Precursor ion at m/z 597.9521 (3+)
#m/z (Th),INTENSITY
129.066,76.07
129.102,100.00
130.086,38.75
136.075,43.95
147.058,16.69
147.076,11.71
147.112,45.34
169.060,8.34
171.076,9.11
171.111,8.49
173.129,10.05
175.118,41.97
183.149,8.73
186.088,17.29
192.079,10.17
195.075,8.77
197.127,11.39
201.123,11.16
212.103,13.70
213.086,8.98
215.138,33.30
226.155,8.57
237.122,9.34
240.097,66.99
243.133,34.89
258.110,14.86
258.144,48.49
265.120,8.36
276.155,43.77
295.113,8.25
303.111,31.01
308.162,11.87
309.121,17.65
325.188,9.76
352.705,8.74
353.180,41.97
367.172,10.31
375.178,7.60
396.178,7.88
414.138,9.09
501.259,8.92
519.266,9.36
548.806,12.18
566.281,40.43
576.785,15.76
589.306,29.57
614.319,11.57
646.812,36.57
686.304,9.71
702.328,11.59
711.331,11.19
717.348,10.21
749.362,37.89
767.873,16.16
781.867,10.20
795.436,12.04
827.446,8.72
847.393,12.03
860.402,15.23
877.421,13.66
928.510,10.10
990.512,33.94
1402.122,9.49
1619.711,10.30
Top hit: EQLEC(pam)QLQTEKDEK - more likely than not, 75%
Explained peaks: 129.102 y1-H2O; 130.086 y1-NH3; 147.112 y1; 240.097 b2-H2O; 258.110 b2; 258.144 y2-H2O; 276.155 y2; 353.180 b3-H2O; 501.259 y4-H2O; 646.812 y10++; 702.328 y11-H2O++; 711.331 y11++; 749.362 y6; 767.873 y12++; 860.402 y7-NH3; 877.421 y7; 990.512 y8

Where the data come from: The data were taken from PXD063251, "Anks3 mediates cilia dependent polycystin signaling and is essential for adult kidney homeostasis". Species: Mus musculus. Sample details: strain: Pkd1 flox/flox; Pax8rtTA; TetOCre; material: primary kidney cell culture; extract: anti-Anks3 immunoprecipitate, 75 kDa gel band. The protease used was trypsin. Mass spectrometer used: Q Exactive Plus.